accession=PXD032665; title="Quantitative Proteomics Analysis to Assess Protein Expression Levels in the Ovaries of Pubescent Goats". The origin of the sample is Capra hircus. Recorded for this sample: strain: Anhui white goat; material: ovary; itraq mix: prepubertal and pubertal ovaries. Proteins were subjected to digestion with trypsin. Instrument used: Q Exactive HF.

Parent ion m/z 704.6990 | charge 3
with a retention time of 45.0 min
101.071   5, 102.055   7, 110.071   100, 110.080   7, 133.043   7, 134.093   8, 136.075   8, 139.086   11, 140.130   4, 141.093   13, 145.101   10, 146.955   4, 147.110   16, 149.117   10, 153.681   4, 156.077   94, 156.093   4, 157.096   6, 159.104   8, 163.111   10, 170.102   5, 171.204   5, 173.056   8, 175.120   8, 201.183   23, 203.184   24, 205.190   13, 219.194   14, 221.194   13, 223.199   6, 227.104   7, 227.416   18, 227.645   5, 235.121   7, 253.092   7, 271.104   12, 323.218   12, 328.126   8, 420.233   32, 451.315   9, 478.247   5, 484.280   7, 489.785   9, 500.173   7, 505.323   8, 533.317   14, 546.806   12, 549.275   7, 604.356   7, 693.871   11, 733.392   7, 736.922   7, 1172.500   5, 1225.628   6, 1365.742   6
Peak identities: 156.077 -> y1+ +H; 271.104 -> y2+ +D; 328.126 -> y3+ +G; 500.173 -> y5+ +GD; 420.233 -> b1+ +[iTRAQ8plex]-D; 533.317 -> b2+ +I; 604.356 -> b3+ +A; 733.392 -> b4+ +E; 693.871 -> b10++; 253.092 -> y2-H2O+; 505.323 -> a2+; 173.056 -> internal GD; 102.055 -> immonium E; 110.071 -> immonium H
Hits:
1. [iTRAQ8plex]-DIAEARPELSLLGDGDH [0.99]
PTMs: an iTRAQ 8-plex tag on the N-terminus
Molecular formula: C83[13C]7H146N25[15N]O32
Mass error: -2.4 ppm
Share of listed intensity explained: 47%
Backbone bonds with an ion: 9 of 16
Order not fixed by the main ion series: A5-S10, G13-D14